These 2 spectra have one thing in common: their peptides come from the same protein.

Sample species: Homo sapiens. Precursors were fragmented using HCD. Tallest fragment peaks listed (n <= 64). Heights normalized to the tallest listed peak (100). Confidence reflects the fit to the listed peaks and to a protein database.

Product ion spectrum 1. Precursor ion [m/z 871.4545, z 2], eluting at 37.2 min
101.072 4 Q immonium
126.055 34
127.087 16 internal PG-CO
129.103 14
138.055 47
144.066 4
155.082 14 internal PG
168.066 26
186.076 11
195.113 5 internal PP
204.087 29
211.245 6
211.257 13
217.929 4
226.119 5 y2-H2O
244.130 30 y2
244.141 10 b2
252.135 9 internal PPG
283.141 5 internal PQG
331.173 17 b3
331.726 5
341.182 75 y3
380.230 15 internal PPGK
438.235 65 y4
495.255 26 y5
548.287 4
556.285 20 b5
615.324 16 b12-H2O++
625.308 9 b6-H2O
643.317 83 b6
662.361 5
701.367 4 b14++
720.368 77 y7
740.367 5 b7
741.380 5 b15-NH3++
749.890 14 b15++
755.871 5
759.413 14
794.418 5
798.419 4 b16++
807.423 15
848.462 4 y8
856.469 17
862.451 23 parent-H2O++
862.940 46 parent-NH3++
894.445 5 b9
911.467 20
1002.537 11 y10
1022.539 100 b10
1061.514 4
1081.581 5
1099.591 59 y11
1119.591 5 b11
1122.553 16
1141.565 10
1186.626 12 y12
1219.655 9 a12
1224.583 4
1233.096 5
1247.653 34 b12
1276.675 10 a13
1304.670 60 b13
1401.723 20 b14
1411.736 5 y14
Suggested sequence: SRSPQSPPGKPQGPPPQ
Assignment confidence: confident
Alternatives: none

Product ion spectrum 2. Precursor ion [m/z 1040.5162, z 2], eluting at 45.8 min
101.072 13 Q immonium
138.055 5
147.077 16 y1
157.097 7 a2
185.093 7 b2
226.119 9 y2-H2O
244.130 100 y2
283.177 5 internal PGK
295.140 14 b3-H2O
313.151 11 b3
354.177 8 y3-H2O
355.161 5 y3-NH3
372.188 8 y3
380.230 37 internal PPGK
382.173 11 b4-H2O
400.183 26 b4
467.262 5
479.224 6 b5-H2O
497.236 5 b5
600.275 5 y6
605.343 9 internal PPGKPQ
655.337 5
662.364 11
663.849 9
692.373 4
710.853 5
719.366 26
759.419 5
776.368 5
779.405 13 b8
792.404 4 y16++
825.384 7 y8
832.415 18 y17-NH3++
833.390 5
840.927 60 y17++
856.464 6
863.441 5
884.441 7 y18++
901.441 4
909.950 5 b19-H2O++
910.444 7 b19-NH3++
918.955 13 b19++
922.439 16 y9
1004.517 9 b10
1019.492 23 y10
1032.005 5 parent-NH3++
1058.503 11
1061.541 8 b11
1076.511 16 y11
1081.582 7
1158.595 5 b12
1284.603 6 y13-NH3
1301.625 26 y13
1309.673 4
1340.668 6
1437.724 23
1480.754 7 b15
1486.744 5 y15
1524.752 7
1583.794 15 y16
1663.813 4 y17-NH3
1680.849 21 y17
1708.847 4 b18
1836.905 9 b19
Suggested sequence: SPQSPPGKPQGPPPQGGNQPQ
Assignment confidence: confident
Alternatives: none

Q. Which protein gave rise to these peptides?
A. Basic salivary proline-rich protein 1 (PRB1, P04280).

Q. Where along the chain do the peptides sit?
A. SRSPQSPPGKPQGPPPQ (270-286), SPQSPPGKPQGPPPQGGNQPQ (272-292).

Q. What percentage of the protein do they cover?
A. Covered residues: 23/392 (6%).